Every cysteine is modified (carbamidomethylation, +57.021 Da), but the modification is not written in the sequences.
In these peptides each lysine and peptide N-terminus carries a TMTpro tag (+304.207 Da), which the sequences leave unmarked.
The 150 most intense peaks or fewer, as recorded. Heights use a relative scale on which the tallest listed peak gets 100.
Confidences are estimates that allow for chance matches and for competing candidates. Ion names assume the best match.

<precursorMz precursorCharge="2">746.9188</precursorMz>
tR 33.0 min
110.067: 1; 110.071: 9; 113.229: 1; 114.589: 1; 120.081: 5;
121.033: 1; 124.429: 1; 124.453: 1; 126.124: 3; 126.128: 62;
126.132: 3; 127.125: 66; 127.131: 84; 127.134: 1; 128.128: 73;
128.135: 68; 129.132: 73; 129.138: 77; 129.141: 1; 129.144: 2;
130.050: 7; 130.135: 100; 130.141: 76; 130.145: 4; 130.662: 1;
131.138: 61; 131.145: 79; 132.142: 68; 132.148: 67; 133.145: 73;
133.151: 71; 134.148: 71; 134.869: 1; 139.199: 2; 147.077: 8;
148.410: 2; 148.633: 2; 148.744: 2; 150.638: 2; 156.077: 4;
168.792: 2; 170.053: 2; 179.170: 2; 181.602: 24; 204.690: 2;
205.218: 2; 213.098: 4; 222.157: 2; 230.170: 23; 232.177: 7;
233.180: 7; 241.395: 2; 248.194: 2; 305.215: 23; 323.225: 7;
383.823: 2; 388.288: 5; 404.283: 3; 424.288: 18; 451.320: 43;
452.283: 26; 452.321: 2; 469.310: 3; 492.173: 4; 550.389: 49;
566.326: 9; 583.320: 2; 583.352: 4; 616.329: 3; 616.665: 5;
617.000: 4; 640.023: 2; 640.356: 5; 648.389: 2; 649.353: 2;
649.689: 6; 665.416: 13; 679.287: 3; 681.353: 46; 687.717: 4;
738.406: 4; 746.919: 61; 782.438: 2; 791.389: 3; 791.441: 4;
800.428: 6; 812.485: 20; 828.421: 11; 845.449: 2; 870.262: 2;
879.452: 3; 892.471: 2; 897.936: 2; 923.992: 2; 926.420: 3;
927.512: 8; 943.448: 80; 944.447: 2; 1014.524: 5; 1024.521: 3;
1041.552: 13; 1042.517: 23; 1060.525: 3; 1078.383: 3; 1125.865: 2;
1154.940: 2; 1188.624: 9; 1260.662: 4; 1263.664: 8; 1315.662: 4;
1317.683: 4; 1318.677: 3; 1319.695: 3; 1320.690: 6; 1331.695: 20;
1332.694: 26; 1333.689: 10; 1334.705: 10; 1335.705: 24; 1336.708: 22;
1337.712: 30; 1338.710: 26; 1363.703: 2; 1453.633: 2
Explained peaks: 120.081 Imm-F, 126.124 tag reporter, 126.128 tag reporter, 126.132 tag reporter, 127.125 tag reporter, 127.131 tag reporter, 127.134 tag reporter, 128.128 tag reporter, 128.135 tag reporter, 129.132 tag reporter, 129.138 tag reporter, 129.141 tag reporter, 129.144 tag reporter, 130.135 tag reporter, 130.141 tag reporter, 130.145 tag reporter, 131.138 tag reporter, 131.145 tag reporter, 132.142 tag reporter, 132.148 tag reporter, 133.145 tag reporter, 133.151 tag reporter, 134.148 tag reporter, 305.215 tag ion, 424.288 a1, 451.320 y1, 452.283 b1, 452.321 y1 isotope, 492.173 NDFD internal, 550.389 y2, 566.326 b2, 648.389 y3-NH3, 665.416 y3, 681.353 b3, 738.406 precursor-NH3^2, 746.919 precursor^2, 800.428 a4, 812.485 y4, 828.421 b4, 926.420 b5-NH3, 927.512 y5, 943.448 b5, 944.447 b5 isotope, 1014.524 a6, 1041.552 y6, 1042.517 b6
Assignment: FNDFDVK
Posterior probability: 99%
Lower-ranked matches: nothing close
Modifications: only the fixed ones | Monoisotopic mass: 1491.8219 Da | Bond coverage: 6 of 6 | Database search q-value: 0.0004 | Organism: Mus musculus

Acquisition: Derived from Mus musculus. Conditions of this sample: multiplex: pooled TMTpro-16plex channels of mixed experimental conditions. Protein digestion was performed with trypsin. These are HCD spectra acquired on Orbitrap Eclipse.